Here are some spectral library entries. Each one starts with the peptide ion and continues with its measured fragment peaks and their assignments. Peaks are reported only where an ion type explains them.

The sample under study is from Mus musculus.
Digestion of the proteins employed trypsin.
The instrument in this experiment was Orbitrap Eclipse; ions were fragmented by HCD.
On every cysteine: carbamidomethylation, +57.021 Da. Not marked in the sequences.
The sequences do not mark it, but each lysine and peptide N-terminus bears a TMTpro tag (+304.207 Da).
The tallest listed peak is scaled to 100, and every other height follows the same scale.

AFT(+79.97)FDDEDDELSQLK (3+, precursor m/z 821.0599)
120.081 6 imm. F
201.123 4 int(LS)
216.098 8 int(SQ)
217.082 4 int(DE-CO)
227.066 3 int(DE-H2O)
231.061 8 int(DD)
245.077 16 int(DE)
305.214 10 tag ion
342.093 8 int(DDE-H2O)
348.257 7 a1
360.104 15 int(DDE)
376.251 35 b1
451.320 100 y1
475.131 4 int(DDED)
495.324 4 a2
523.320 19 b2
564.404 53 y2
606.357 16 b3-H3PO4
675.437 7 y3-NH3
692.463 7 y3
753.425 17 b4-H3PO4
779.494 29 y4
868.451 19 b5-H3PO4
892.574 4 y5
966.427 8 b5
983.478 14 b6-H3PO4
1081.455 9 b6
1112.522 8 b7-H3PO4
1227.548 6 b8-H3PO4
1342.572 6 b9-H3PO4
1440.552 4 b9
1471.614 6 b10-H3PO4
1472.619 10 b10-H3PO4 13C
Reliability: high

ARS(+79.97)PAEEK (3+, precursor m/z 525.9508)
266.680 35 b2++
301.190 100 b3-H3PO4++
305.214 59 tag ion
350.179 74 b3++
376.251 17 b1
451.320 90 y1
493.292 73 parent-H3PO4+++
498.745 19 b6++
562.352 17 y2-H2O
580.362 41 y2
601.374 30 b3-H3PO4
709.404 31 y3
877.494 73 y5
Reliability: high